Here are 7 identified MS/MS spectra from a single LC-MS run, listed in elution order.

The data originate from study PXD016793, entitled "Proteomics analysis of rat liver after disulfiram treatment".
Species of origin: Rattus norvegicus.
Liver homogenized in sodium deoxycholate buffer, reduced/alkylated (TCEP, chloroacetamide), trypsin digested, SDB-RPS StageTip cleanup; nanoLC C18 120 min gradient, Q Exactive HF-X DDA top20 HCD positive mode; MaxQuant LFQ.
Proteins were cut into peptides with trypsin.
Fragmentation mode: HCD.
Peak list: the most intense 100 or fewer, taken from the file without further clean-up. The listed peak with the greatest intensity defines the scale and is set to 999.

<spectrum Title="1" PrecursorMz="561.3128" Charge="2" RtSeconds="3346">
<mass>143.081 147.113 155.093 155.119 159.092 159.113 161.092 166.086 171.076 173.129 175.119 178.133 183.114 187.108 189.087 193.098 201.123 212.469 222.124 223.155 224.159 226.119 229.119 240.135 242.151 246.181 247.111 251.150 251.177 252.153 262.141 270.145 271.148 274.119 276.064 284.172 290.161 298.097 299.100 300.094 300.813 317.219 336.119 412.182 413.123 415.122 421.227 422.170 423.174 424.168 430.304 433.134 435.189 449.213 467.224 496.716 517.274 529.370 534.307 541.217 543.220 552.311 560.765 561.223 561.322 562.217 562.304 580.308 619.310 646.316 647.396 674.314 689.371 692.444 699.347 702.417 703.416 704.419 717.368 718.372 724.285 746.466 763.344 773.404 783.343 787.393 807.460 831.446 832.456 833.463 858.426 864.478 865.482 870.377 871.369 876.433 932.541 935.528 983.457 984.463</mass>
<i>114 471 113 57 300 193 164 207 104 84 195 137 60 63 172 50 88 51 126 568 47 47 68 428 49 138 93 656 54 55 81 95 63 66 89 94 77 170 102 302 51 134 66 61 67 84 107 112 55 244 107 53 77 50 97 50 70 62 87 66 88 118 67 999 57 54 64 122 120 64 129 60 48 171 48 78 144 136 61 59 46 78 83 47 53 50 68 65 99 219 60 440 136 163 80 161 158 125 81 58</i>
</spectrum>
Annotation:
ion	m/z
y1	147.11
y8	864.48
b2-H2O	240.14
y2	246.18
y8 isotope	865.48
y3	317.22
parent-H2O++	552.31
y4	430.30
int. GDYV	435.19
y7	807.46
int. GDY	336.12
y5	529.37
b4-H2O	412.18
b6-H2O	674.31
b8-H2O	858.43
b7-H2O	787.39
Leading candidate: EKGDYVLAVK - high

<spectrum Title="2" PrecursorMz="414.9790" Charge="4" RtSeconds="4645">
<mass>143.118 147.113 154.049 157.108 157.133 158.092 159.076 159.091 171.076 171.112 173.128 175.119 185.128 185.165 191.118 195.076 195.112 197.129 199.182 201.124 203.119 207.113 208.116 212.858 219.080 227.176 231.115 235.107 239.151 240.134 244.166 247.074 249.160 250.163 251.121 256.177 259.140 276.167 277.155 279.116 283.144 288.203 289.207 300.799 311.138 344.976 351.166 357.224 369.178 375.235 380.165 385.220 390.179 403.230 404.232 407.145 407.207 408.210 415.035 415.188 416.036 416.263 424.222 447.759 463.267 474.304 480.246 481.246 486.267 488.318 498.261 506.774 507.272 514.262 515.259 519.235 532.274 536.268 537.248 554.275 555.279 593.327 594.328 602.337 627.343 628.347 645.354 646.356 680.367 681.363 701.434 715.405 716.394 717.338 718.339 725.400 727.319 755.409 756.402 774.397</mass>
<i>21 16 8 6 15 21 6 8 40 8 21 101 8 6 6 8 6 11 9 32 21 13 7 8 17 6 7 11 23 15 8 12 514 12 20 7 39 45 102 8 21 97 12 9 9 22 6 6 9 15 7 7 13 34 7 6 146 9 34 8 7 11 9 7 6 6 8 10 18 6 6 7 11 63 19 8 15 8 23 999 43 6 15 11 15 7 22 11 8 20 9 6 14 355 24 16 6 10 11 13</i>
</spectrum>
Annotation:
ion	m/z
y1	175.12
y2	288.20
b4	514.26
y3	403.23
b2-NH3	239.15
y5	645.35
y1-NH3	158.09
a4	486.27
b5	627.34
y4	532.27
y6	774.40
y2 isotope	289.21
y8-NH3++	507.27
y5 isotope	646.36
b6	755.41
b2	256.18
y3 isotope	404.23
b5 isotope	628.35
b3	385.22
b8++	506.77
y1-H2O	157.11
a3	357.22
b8-NH3++	498.26
Leading candidate: VREEIQKELEDLR - fairly high

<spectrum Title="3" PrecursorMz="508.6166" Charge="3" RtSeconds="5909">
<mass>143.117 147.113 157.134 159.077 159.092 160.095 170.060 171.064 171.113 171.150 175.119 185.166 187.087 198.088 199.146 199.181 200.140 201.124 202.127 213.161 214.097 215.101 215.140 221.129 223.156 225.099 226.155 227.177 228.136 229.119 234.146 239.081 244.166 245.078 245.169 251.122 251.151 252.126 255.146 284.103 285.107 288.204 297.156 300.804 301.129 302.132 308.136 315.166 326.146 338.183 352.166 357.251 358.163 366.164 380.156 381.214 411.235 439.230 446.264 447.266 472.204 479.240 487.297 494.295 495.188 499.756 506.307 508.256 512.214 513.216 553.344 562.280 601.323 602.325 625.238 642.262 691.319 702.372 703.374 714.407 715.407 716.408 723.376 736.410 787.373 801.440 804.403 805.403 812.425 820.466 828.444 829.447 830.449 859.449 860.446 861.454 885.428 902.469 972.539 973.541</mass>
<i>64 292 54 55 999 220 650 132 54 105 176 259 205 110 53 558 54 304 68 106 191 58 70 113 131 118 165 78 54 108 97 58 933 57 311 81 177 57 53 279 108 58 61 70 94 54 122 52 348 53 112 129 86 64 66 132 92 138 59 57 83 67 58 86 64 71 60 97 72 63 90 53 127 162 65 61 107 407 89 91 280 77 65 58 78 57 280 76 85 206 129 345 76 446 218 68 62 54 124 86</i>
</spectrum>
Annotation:
ion	m/z
a2	199.18
y7	859.45
y1	147.11
y7 isotope	860.45
y3	381.21
y8	972.54
y2	234.15
y4	494.30
y8 isotope	973.54
b2	227.18
y7 2nd isotope	861.45
Leading candidate: LITSHLPMHLFSK - fairly high

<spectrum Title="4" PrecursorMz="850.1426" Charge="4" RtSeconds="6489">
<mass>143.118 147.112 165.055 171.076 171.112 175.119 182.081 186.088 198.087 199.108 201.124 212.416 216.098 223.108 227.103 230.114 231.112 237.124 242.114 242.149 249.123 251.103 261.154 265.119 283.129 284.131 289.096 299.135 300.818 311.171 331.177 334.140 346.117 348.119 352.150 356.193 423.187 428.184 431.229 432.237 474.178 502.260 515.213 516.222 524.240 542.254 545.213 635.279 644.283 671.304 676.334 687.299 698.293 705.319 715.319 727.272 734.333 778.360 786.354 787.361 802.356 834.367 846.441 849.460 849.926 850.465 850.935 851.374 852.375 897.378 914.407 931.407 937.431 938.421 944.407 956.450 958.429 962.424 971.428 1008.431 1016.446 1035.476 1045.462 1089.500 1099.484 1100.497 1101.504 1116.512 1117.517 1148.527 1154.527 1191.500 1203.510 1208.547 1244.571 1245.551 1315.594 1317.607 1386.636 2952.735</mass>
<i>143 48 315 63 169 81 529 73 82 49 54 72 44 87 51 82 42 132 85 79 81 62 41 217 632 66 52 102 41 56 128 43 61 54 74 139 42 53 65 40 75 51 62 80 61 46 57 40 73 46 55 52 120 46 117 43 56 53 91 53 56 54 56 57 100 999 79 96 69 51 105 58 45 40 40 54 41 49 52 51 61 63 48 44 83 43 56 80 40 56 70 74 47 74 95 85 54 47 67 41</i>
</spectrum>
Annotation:
ion	m/z
y2	283.13
y1	182.08
y2-H2O	265.12
b2	171.11
a2	143.12
b4	356.19
b7-NH3	698.29
b7	715.32
b9	914.41
b12-H2O	1244.57
b8	786.35
int. SY-CO	223.11
b12-NH3	1245.55
b11	1099.48
int. QS-H2O	198.09
int. TQ	230.11
int. FT	249.12
b5	516.22
b3	242.15
int. ANC[Carbamidomethyl]Q	474.18
int. SYT	352.15
b25-NH3++	1208.55
b6	644.28
int. AN	186.09
y2 isotope	284.13
y4-H2O	515.21
int. SY	251.10
int. ANC[Carbamidomethyl]	346.12
int. SL	201.12
y7-H2O	834.37
b8 isotope	787.36
y3-H2O	428.18
y6-H2O	687.30
int. C[Carbamidomethyl]Q	289.10
b10	971.43
b9-NH3	897.38
y6	705.32
int. QS	216.10
int. SYT-H2O	334.14
int. FT-H2O	231.11
int. TASY	423.19
b19++	944.41
Leading candidate: AVANC[Carbamidomethyl]QAAQGQYVHTGSSGAASTQSLFTASYTY - fairly high

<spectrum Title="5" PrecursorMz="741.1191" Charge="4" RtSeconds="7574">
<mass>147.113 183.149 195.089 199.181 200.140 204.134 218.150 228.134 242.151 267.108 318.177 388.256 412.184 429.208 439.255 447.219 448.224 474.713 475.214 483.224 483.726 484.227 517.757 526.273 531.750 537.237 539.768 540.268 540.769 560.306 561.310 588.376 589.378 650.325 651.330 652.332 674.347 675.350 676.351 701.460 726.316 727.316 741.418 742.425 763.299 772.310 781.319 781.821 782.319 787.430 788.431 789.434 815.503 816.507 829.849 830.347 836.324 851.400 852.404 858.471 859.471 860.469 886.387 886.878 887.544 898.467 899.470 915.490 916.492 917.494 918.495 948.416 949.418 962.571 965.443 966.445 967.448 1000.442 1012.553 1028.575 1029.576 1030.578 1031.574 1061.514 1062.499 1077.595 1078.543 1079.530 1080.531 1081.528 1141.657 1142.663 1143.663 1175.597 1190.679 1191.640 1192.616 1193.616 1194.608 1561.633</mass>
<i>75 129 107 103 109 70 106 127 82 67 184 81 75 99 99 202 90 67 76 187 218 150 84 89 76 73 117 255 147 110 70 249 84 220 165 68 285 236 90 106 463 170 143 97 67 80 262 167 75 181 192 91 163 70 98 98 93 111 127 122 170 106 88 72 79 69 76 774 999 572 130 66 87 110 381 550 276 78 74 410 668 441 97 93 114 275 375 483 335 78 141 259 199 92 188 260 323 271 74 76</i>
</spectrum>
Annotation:
ion	m/z
b6	726.32
y10	1077.60
b15++	781.32
y6	588.38
y11	1190.68
b6 isotope	727.32
b15++ isotope	781.82
y8	815.50
y9	962.57
y2-H2O	200.14
y7	701.46
y2	218.15
b16++	829.85
b16++ isotope	830.35
b17++	886.39
y6 isotope	589.38
y4	388.26
b15-H2O++	772.31
b19++	1000.44
b15	1561.63
b7++	412.18
b15++ 2nd isotope	782.32
y1	147.11
y8 isotope	816.51
Leading candidate: RHDSTEPSSTSSSSDPILDFNISLAVAK - high
Apparently also in the isolation window: GHLDNISNNLLIGAINIENGK [z=3] - b2 195.09, y2 204.13, y3 318.18, y4 447.22, y5 560.31, b6 650.33, y6 674.35, y7 787.43, b8 851.40, y8 858.47, y9 915.49, b9 965.44, y10 1028.58, y11 1141.66

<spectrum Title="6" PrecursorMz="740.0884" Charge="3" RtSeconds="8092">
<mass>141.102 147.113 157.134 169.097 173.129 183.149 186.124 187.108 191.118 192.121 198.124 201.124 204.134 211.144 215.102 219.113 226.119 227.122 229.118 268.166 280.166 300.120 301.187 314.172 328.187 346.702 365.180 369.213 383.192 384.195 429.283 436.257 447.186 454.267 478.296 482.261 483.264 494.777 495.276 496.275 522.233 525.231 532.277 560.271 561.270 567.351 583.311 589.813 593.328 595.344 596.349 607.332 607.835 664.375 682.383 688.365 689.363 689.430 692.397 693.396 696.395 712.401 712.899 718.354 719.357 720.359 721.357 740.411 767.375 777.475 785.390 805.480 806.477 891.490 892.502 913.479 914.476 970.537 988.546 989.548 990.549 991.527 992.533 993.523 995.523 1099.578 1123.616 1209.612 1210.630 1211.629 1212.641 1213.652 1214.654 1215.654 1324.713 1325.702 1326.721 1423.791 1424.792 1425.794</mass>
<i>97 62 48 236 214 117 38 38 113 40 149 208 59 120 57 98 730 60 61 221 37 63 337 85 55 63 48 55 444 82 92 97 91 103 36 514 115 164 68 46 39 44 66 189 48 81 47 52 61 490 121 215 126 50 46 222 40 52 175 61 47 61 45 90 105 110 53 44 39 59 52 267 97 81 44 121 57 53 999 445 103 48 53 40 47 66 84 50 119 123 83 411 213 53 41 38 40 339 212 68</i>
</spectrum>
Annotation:
ion	m/z
y9	988.55
int. PAVDV	482.26
int. PAVDVI	595.34
y9 isotope	989.55
int. PAVD	383.19
y11	1213.65
y13	1423.79
y3	301.19
int. PSDFLK	688.37
int. PAV	268.17
y11++	607.33
a2	173.13
y11 isotope	1214.65
y13 isotope	1424.79
b2	201.12
int. PSDFL	560.27
y9++	494.78
y11++ isotope	607.84
int. PAVDVI isotope	596.35
int. PAVDV isotope	483.26
y9 2nd isotope	990.55
int. PLPQ	436.26
y4	429.28
int. PSDF	447.19
int. VDV	314.17
int. PAVD isotope	384.20
y8	891.49
y13 2nd isotope	1425.79
y9++ isotope	495.28
y10-NH3	1099.58
int. PSD	300.12
y1	147.11
y13++	712.40
y2	204.13
int. DVI	328.19
b4	369.21
y9-H2O	970.54
y11 2nd isotope	1215.65
y6	689.43
b7-H2O	664.38
int. PSDFL isotope	561.27
b6	583.31
b7	682.38
y13++ isotope	712.90
int. PQPSD	525.23
y8 isotope	892.50
int. PSDFLK isotope	689.36
y2-NH3	187.11
y2-H2O	186.12
b3-H2O	280.17
Leading candidate: VTPAVDVIPLPQPSDFLKPGK - high

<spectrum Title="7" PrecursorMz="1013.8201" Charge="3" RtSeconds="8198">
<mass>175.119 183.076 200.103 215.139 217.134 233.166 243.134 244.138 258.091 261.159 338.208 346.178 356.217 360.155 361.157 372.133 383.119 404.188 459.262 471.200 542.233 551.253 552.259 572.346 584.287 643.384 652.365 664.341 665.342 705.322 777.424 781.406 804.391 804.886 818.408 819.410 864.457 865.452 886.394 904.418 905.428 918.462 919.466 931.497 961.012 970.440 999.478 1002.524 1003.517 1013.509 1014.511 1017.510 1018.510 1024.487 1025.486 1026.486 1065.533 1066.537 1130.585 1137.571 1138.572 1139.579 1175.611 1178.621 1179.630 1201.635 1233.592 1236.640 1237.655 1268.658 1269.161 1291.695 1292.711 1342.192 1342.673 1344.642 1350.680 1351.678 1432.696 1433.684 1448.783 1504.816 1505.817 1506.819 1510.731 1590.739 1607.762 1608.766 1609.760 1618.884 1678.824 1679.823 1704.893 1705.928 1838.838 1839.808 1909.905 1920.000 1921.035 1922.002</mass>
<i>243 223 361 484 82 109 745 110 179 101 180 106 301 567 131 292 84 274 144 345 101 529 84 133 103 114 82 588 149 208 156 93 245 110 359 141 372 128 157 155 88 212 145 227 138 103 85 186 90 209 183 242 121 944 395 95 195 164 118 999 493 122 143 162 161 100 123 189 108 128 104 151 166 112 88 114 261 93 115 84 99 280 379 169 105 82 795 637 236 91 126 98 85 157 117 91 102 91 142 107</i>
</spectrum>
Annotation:
ion	m/z
y9	1137.57
y8	1024.49
y13	1607.76
y13 isotope	1608.77
y5	664.34
int. PFD	360.16
y4	551.25
y9 isotope	1138.57
y8 isotope	1025.49
y7	864.46
b2	200.10
int. PC[Carbamidomethyl]NV	471.20
int. PC[Carbamidomethyl]N	372.13
y3	404.19
y11	1350.68
y13++	804.39
y1	175.12
b9	1017.51
y13 2nd isotope	1609.76
b2-NH3	183.08
int. PFDPTF	705.32
y10	1236.64
int. PC[Carbamidomethyl]	258.09
y6	777.42
b8	904.42
y5 isotope	665.34
int. PTFI	459.26
int. PTFIL	572.35
int. PFD isotope	361.16
y14	1678.82
y9 2nd isotope	1139.58
b9 isotope	1018.51
b10	1130.59
y15	1838.84
b13	1432.70
int. PTFILA	643.38
b12-NH3	1344.64
y13++ isotope	804.89
int. FI-CO	233.17
int. PTF	346.18
y12	1510.73
int. PC[Carbamidomethyl]NVI	584.29
b5-NH3	542.23
int. FI	261.16
b11	1201.64
y14 isotope	1679.82
y8 2nd isotope	1026.49
y11 isotope	1351.68
b8 isotope	905.43
b9-H2O	999.48
y4 isotope	552.26
y13-NH3	1590.74
Leading candidate: AQPFDPTFILAC[Carbamidomethyl]APC[Carbamidomethyl]NVIC[Carbamidomethyl]SILFNDR - high
Apparently also in the isolation window: ELLFSVDNSISQSIGGVILFHETLYQK [z=3] - b2 243.13, b3 356.22, y5 652.37, y6 781.41, b8 918.46, y8 1065.53, y9 1178.62, y13 1504.82